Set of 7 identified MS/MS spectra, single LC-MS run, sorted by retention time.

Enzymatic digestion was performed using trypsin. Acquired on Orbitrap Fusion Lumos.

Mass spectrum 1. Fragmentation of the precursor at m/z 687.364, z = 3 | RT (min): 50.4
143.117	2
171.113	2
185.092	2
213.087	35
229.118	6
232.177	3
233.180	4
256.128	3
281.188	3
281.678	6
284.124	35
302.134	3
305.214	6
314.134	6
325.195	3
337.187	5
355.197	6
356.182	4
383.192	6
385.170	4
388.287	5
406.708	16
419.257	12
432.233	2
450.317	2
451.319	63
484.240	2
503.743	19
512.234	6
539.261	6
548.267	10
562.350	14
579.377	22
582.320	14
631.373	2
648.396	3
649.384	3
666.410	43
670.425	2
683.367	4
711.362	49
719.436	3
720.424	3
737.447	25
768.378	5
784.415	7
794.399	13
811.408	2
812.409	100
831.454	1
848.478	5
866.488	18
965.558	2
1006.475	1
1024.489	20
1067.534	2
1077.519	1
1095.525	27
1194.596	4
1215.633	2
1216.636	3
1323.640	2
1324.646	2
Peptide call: (+304.21)-NYETPDAVEASQK(+304.21)
Est. probability: 99%
Modifications: a TMTpro tag on the N-terminus and a TMTpro tag on K13 | Molecular formula: C77[13C]14H144N18[15N]4O31 | Share of listed intensity explained: 84%
What each peak is: b4 (812.409); y1 (451.319); b3 (711.362); y3 (666.410); int. PD (213.087); int. PDA (284.124); b7 (1095.525); y4 (737.447); y2 (579.377); b6 (1024.489); y5 (866.488); b2 (582.320); y2-NH3 (562.350); b4-H2O (794.399); b1 (419.257); a4 (784.415); whole tag (305.214); int. TPD (314.134); int. PDAV (383.192); int. VE (229.118); int. PDAVE (512.234); y2-NH3 2+ (281.678); y5-H2O (848.478); b8 (1194.596); a3 (683.367); int. TPDA (385.170); y3-H2O (648.396); y4-H2O (719.436); y3-NH3 (649.384); y3-NH3 2+ (325.195); y4-NH3 (720.424); y6 (965.558); int. AV-CO (143.117); int. PD-CO (185.092); a7 (1067.534); int. AV (171.113); b9 13C (1324.646); b9 (1323.640); b7-H2O (1077.519); b6-H2O (1006.475)

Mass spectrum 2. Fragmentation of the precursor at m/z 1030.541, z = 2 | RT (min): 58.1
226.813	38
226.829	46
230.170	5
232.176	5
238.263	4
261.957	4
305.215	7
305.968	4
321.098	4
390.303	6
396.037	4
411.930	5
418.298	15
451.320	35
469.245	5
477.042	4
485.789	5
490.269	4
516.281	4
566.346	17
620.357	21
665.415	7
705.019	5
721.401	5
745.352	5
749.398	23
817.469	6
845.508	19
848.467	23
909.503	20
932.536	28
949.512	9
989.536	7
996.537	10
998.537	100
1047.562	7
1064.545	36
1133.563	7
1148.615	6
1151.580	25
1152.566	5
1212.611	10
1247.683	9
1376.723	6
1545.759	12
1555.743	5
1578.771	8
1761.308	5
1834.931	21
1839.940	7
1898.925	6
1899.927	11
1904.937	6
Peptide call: (+304.21)-LSDEVTDSPM(+15.99)VDK(+304.21)
Est. probability: 99%
Modifications: a TMTpro tag on the N-terminus, oxidation on M10 and a TMTpro tag on K13 | Molecular formula: C75[13C]14H148N16[15N]4O32S | Share of listed intensity explained: 68%
What each peak is: precursor-CH4SO 2+ (998.537); b7 (1064.545); y1 (451.320); y6-CH4SO (932.536); b8 (1151.580); b5 (848.467); b4 (749.398); b3 (620.357); y5 (909.503); y5-CH4SO (845.508); y2 (566.346); b1 (418.298); b12-CH4SO (1545.759); y6 (996.537); y8 (1212.611); y9-CH4SO (1247.683); b6 (949.512); y12-CH4SO (1578.771); y7-CH4SO (1047.562); b8-H2O (1133.563); y3 (665.415); whole tag (305.215); a1 (390.303); y8-CH4SO (1148.615); y10-CH4SO (1376.723); a4 (721.401); y11 (1555.743)

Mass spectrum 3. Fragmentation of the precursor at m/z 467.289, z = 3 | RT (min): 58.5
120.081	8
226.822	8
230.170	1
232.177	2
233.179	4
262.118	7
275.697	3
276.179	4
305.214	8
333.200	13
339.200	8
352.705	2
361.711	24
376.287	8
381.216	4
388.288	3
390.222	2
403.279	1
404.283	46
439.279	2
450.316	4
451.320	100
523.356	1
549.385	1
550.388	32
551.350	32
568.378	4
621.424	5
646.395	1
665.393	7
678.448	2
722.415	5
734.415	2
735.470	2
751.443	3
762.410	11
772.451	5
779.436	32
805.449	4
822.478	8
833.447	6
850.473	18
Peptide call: (+304.21)-VFNGGAVK(+304.21)
Est. probability: 99%
Modifications: a TMTpro tag on the N-terminus and a TMTpro tag on K8 | Molecular formula: C52[13C]14H108N12[15N]4O16 | Share of listed intensity explained: 78%
What each peak is: y1 (451.320); b1 (404.283); b2 (551.350); b5 (779.436); y2 (550.388); b6 (850.473); b5-NH3 (762.410); a6 (822.478); Imm-F (120.081); a1 (376.287); whole tag (305.214); b3 (665.393); int. FN (262.118); b6-NH3 (833.447); b4 (722.415); y3 (621.424); y2 2+ (275.697); a5 (751.443); y4 (678.448); y5 (735.470); a2 (523.356)

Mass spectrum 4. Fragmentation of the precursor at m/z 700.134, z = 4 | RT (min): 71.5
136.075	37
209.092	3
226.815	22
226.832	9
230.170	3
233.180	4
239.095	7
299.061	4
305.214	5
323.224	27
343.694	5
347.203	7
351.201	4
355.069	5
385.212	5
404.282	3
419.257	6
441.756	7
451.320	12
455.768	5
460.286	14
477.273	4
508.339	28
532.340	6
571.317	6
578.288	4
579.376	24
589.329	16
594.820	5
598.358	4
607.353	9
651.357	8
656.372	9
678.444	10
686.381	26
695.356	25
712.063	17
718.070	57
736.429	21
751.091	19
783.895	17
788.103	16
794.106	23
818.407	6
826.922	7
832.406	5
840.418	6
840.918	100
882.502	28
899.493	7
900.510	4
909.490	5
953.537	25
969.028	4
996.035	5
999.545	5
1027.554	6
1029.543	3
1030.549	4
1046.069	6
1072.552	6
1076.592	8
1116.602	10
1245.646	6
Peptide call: (+304.21)-VMTVGTHGTTYGGNPLASAVAGK(+304.21)
Est. probability: 90%
Modifications: a TMTpro tag on the N-terminus and a TMTpro tag on K23 | Molecular formula: C110[13C]14H203N29[15N]4O37S | Share of listed intensity explained: 31%
What each peak is: b14 2+ (840.918); Imm-Y (136.075); y2 (508.339); y3 (579.376); b13 2+ (783.895); y1 (451.320); y4 (678.444); whole tag (305.214); b14-NH3 2+ (832.406); b9 2+ (594.820); b1 (404.282)

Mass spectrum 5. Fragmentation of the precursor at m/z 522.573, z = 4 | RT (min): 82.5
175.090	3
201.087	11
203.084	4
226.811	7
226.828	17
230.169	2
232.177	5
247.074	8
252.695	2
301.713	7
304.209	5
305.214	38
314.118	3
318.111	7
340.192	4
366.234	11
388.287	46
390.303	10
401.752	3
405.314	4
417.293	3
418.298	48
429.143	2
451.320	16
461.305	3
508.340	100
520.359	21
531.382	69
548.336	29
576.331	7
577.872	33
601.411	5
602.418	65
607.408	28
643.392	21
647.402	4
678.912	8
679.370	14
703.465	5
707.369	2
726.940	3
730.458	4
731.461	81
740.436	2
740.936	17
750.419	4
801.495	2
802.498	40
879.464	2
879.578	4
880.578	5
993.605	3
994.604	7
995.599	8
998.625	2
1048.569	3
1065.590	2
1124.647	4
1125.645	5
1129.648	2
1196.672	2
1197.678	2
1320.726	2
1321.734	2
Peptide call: (+304.21)-LIAEAMDK(+304.21)VGK(+304.21)
Est. probability: 99%
Modifications: a TMTpro tag on the N-terminus, a TMTpro tag on K8 and a TMTpro tag on K11 | Molecular formula: C75[13C]21H166N16[15N]6O25S | Share of listed intensity explained: 76%
What each peak is: y2 (508.340); b4 (731.461); b2 (531.382); b3 (602.418); b1 (418.298); b5 (802.498); whole tag (305.214); y5 2+ (577.872); int. DK(+304.21) (548.336); y3 (607.408); y4 2+ (520.359); y6 2+ (643.392); b8 2+ (740.936); y1 (451.320); int. AE (201.087); a1 (390.303); int. MD (247.074); y7 2+ (678.912); int. AMD (318.111); a4 (703.465); y3 2+ (304.209); int. AM (203.084); int. DK(+304.21)V (647.402); b7 (1048.569); int. AM-CO (175.090)

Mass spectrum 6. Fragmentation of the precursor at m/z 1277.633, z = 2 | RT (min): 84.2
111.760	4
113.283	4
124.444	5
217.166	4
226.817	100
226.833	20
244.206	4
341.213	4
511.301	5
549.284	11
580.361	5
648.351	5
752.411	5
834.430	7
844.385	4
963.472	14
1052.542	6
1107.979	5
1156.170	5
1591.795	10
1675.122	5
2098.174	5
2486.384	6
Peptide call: (+304.21)-EDVWEPDLDVNWGDEK(+304.21)
Est. probability: 90%
Modifications: a TMTpro tag on the N-terminus and a TMTpro tag on K16 | Molecular formula: C102[13C]14H170N22[15N]4O38 | Share of listed intensity explained: 24%
What each peak is: b5 (963.472); b2 (549.284); y11 (1591.795); b4 (834.430); y4 (752.411); b3 (648.351); y2 (580.361)

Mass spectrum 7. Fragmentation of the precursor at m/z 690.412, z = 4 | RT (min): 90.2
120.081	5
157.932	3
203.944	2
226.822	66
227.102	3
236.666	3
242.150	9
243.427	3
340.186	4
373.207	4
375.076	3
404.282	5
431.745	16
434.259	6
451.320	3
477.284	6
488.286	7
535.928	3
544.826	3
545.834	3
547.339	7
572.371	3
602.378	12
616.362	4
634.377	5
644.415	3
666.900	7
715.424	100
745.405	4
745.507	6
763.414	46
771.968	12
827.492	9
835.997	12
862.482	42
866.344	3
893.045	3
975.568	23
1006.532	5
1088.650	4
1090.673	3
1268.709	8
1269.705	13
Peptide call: (+304.21)-EISEVLLQLPELQNIAGK(+304.21)R
Est. probability: 99%
Modifications: a TMTpro tag on the N-terminus and a TMTpro tag on K18 | Molecular formula: C111[13C]14H214N28[15N]4O36 | Share of listed intensity explained: 65%
What each peak is: y10 2+ (715.424); b4 (763.414); b5 (862.482); b6 (975.568); y8 2+ (602.378); y11 2+ (771.968); y12 2+ (835.997); int. LQ (242.150); y12-NH3 2+ (827.492); y9 2+ (666.900); b2 (547.339); y10 3+ (477.284); b1 (434.259); b3 (634.377); b3-H2O (616.362); int. LPE (340.186); b4-H2O (745.405); b7 (1088.650); y7 2+ (545.834); y7 (1090.673); int. PE (227.102)